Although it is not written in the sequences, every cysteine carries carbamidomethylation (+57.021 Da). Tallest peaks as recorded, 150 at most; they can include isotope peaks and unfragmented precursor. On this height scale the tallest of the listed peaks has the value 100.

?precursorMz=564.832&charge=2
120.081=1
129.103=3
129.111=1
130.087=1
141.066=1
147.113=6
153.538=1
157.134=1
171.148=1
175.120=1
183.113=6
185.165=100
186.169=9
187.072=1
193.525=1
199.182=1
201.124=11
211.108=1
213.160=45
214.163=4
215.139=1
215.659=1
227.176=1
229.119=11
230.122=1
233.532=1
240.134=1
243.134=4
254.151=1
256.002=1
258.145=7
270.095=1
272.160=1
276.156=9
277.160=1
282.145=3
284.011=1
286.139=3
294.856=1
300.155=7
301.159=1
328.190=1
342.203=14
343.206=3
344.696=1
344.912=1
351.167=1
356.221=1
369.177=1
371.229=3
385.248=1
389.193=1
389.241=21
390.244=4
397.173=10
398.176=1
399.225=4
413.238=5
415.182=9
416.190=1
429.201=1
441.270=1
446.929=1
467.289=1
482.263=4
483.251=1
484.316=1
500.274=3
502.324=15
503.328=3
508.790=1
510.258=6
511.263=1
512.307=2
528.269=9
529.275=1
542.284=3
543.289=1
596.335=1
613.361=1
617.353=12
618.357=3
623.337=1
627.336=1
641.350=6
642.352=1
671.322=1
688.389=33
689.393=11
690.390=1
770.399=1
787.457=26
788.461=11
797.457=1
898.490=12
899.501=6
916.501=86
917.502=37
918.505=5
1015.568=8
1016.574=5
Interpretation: LVEVADILEK (very high)
PTMs: none | Matched intensity: 88% | Source protein: GrpE protein homolog 2, mitochondrial (GRPEL2, Q8TAA5) | Protein's organism: Homo sapiens | Precursor neutral mass: 1127.649 Da
Annotated peaks: 147.113 (y1), 276.156 (y2), 389.241 (y3), 502.324 (y4), 617.353 (y5), 688.389 (y6), 344.696 (y6^2+), 787.457 (y7), 916.501 (y8), 1015.568 (y9), 213.160 (b2), 342.203 (b3), 441.270 (b4), 512.307 (b5), 627.336 (b6), 129.103 (y1-18), 130.087 (y1-17), 258.145 (y2-18), 371.229 (y3-18), 484.316 (y4-18), 898.490 (y8-18), 185.165 (a2), 187.072 (AD internal), 199.182 (IL-28 internal), 201.124 (VE-28 internal), 211.108 (VE-18 internal), 215.139 (LE-28 internal), 227.176 (IL internal), 229.119 (VE internal), 243.134 (LE internal), 282.145 (EVA-18 internal), 286.139 (VAD internal), 300.155 (EVA internal), 328.190 (VEV internal), 356.221 (ILE internal), 399.225 (VEVA internal), 413.238 (ADIL internal), 415.182 (EVAD internal), 186.169 (a2 iso1), 214.163 (b2 iso1), 230.122 (VE internal iso1), 277.160 (y2 iso1), 301.159 (EVA internal iso1), 343.206 (b3 iso1), 390.244 (y3 iso1), 503.328 (y4 iso1), 618.357 (y5 iso1), 689.393 (y6 iso1), 788.461 (y7 iso1), 899.501 (y8-18 iso1), 917.502 (y8 iso1), 918.505 (y8 iso2), 1016.574 (y9 iso1)

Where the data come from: The origin of the sample is Homo sapiens. Tandem mass spectra were obtained by HCD.